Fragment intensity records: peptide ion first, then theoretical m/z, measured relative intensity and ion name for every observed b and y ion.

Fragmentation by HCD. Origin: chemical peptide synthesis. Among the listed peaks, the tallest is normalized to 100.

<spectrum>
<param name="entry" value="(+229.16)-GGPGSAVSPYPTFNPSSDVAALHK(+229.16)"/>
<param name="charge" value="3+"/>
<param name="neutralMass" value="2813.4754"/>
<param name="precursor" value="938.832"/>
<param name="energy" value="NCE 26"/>
<msms>
<ion mz="376.276" intensity="4" label="y1+"/>
<ion mz="384.750" intensity="1" label="y5++"/>
<ion mz="434.284" intensity="1" label="y6++"/>
<ion mz="513.335" intensity="6" label="y2+"/>
<ion mz="626.419" intensity="3" label="y3+"/>
<ion mz="627.356" intensity="6" label="y10++"/>
<ion mz="656.357" intensity="2" label="b6+"/>
<ion mz="684.378" intensity="2" label="y11++"/>
<ion mz="697.456" intensity="3" label="y4+"/>
<ion mz="755.425" intensity="7" label="b7+"/>
<ion mz="757.912" intensity="1" label="y12++"/>
<ion mz="768.493" intensity="4" label="y5+"/>
<ion mz="842.457" intensity="10" label="b8+"/>
<ion mz="856.962" intensity="6" label="y14++"/>
<ion mz="867.561" intensity="1" label="y6+"/>
<ion mz="939.510" intensity="100" label="b9+"/>
<ion mz="982.588" intensity="1" label="y7+"/>
<ion mz="987.020" intensity="2" label="y16++"/>
<ion mz="1069.620" intensity="1" label="y8+"/>
<ion mz="1102.573" intensity="12" label="b10+"/>
<ion mz="1156.652" intensity="1" label="y9+"/>
<ion mz="1253.705" intensity="7" label="y10+"/>
<ion mz="1300.673" intensity="1" label="b12+"/>
<ion mz="1367.748" intensity="2" label="y11+"/>
<ion mz="1447.742" intensity="1" label="b13+"/>
<ion mz="1561.785" intensity="2" label="b14+"/>
</msms>
</spectrum>

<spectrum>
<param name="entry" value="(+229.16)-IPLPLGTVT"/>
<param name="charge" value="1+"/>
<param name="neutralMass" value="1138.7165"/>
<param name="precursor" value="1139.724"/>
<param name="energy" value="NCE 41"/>
<msms>
<ion mz="219.134" intensity="4" label="y2+"/>
<ion mz="343.254" intensity="100" label="b1+"/>
<ion mz="440.307" intensity="30" label="b2+"/>
<ion mz="553.391" intensity="16" label="b3+"/>
<ion mz="587.340" intensity="4" label="y6+"/>
<ion mz="820.549" intensity="1" label="b6+"/>
</msms>
</spectrum>

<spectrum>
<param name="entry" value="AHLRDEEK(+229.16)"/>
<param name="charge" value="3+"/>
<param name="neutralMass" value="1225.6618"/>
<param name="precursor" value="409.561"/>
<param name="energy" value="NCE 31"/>
<msms>
<ion mz="209.103" intensity="28" label="b2+"/>
<ion mz="297.161" intensity="2" label="b5++"/>
<ion mz="322.187" intensity="2" label="b3+"/>
<ion mz="361.683" intensity="1" label="b6++"/>
<ion mz="376.276" intensity="12" label="y1+"/>
<ion mz="453.248" intensity="18" label="y5++"/>
<ion mz="505.318" intensity="8" label="y2+"/>
<ion mz="509.790" intensity="100" label="y6++"/>
<ion mz="578.320" intensity="17" label="y7++"/>
<ion mz="634.361" intensity="2" label="y3+"/>
<ion mz="749.388" intensity="6" label="y4+"/>
</msms>
</spectrum>

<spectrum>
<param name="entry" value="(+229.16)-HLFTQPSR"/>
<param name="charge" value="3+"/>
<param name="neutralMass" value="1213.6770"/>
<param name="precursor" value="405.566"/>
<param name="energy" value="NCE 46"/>
<msms>
<ion mz="175.119" intensity="43" label="y1+"/>
<ion mz="184.118" intensity="10" label="b1++"/>
<ion mz="262.151" intensity="10" label="y2+"/>
<ion mz="359.204" intensity="24" label="y3+"/>
<ion mz="367.229" intensity="100" label="b1+"/>
<ion mz="480.313" intensity="22" label="b2+"/>
<ion mz="487.262" intensity="2" label="y4+"/>
<ion mz="588.310" intensity="5" label="y5+"/>
<ion mz="627.382" intensity="2" label="b3+"/>
<ion mz="735.378" intensity="1" label="y6+"/>
</msms>
</spectrum>

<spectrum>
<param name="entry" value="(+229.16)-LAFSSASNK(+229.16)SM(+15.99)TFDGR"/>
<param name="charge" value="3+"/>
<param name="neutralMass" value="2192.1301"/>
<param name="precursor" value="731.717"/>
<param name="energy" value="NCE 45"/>
<msms>
<ion mz="175.119" intensity="27" label="y1+"/>
<ion mz="232.140" intensity="100" label="y2+"/>
<ion mz="343.254" intensity="35" label="b1+"/>
<ion mz="347.167" intensity="6" label="y3+"/>
<ion mz="414.291" intensity="30" label="b2+"/>
<ion mz="494.236" intensity="14" label="y4+"/>
<ion mz="561.360" intensity="15" label="b3+"/>
<ion mz="595.283" intensity="5" label="y5+"/>
<ion mz="648.392" intensity="9" label="b4+"/>
<ion mz="682.901" intensity="3" label="b9++"/>
<ion mz="726.417" intensity="4" label="b10++"/>
<ion mz="735.424" intensity="9" label="b5+"/>
<ion mz="806.461" intensity="7" label="b6+"/>
<ion mz="893.493" intensity="5" label="b7+"/>
<ion mz="1007.536" intensity="6" label="b8+"/>
</msms>
</spectrum>